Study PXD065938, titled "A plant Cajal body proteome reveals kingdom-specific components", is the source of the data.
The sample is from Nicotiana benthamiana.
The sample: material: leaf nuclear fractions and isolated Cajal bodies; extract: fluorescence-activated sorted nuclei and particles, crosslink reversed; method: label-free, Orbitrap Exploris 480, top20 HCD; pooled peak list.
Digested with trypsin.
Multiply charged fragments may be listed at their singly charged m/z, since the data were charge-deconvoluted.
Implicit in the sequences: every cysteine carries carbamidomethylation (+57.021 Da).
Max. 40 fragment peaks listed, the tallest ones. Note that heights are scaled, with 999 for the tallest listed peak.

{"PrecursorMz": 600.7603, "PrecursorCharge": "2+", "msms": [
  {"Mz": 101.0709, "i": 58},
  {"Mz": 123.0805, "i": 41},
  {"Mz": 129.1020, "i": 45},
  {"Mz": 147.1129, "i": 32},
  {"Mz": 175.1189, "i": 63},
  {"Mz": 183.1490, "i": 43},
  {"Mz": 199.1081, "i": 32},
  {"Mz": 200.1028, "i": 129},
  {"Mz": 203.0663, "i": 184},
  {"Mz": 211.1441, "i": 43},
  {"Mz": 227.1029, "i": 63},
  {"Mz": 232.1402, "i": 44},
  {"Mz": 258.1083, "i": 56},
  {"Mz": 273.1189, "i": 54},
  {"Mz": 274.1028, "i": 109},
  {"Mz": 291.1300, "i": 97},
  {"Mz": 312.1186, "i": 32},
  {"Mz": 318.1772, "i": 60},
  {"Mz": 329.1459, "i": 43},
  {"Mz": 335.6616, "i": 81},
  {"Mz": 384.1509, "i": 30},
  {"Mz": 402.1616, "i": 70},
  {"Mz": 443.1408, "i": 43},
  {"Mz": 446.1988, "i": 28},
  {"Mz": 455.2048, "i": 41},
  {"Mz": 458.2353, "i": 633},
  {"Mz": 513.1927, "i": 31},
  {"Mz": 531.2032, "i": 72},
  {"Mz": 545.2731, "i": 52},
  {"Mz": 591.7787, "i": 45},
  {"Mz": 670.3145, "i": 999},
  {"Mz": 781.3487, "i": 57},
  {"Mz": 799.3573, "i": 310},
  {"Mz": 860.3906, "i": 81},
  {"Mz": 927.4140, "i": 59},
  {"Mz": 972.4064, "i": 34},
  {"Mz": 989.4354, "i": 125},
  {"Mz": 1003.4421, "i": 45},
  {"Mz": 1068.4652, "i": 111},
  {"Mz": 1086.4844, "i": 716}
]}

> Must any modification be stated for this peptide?
No, none to report.

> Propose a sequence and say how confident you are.
SDAQEPDPEGR, very high

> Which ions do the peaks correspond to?
* 175.1189 = y(1)
* 232.1402 = y(2)
* 458.2353 = y(4)
* 670.3145 = y(6)
* 335.6616 = y(6)^2
* 799.3573 = y(7)
* 927.4140 = y(8)
* 203.0663 = b(2)
* 274.1028 = b(3)
* 402.1616 = b(4)
* 531.2032 = b(5)
* 781.3487 = y(7)-H2O
* 455.2048 = y(8)-H2O^2
* 384.1509 = b(4)-H2O
* 513.1927 = b(5)-H2O
* 199.1081 = int. EP-CO
* 200.1028 = int. AQ
* 227.1029 = int. EP
* 258.1083 = int. QE
* 329.1459 = int. AQE
* 101.0709 = immonium Q

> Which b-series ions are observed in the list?
b2, b3, b4 and b5.

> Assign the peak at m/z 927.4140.
Identity of m/z 927.4140: y(8) - the last 8 residues (QEPDPEGR), charge 1+.